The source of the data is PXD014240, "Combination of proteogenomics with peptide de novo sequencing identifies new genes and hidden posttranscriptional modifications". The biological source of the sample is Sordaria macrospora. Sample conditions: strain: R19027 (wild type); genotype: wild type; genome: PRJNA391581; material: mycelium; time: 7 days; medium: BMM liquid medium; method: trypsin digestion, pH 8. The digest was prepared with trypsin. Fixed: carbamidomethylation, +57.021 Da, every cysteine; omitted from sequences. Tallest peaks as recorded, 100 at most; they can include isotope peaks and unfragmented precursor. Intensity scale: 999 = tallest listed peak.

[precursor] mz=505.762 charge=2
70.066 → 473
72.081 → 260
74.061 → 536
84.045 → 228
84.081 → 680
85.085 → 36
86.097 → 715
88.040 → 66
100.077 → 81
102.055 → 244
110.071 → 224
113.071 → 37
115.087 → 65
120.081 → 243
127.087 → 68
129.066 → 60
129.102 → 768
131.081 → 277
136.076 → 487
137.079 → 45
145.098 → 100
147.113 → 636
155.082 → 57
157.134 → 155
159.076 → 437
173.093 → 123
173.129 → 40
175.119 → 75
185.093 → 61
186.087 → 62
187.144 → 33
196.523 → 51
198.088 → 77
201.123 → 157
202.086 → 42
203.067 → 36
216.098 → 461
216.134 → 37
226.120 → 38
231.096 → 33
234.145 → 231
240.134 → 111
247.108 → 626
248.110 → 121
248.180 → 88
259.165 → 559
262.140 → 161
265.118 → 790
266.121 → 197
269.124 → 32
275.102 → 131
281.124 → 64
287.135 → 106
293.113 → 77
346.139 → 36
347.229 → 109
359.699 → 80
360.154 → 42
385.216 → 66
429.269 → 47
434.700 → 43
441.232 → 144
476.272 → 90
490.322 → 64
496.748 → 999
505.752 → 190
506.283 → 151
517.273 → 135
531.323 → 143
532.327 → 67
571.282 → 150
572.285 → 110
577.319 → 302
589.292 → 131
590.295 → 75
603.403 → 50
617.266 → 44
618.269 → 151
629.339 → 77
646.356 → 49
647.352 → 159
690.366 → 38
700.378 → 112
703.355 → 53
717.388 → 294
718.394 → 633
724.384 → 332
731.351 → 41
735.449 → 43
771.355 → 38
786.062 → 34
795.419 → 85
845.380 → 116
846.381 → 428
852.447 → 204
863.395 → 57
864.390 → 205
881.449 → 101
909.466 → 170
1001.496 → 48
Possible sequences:
#1 TGGAFTEISK (confidence 99%)
Elemental formula: C44H71N11O16; Calculated monoisotopic mass: 1009.5080 Da; Explained intensity: 39%; Bond coverage: 9 of 9; Protein's organism: Sordaria macrospora; Neutral mass: 1009.509 Da; Order not shown by the fragments: none
What each peak is: 129.102: y1-H2O | 86.097: immonium L/I | 84.081: immonium K-NH3 | 147.113: y1 | 74.061: a1 | 216.098: b3 | 159.076: b2 | 724.384: y6 | 577.319: y5 | 131.081: a2 | 102.055: immonium E | 120.081: immonium F | 234.145: y2 | 84.045: immonium E-H2O | 852.447: y8 | 909.466: y9 | 347.229: y3 | 287.135: b4 | 476.272: y4 | 795.419: y7 | 198.088: b3-H2O | 186.087: int. GGA | 216.134: y2-H2O | 85.085: immonium K-NH3 isotope | 269.124: b4-H2O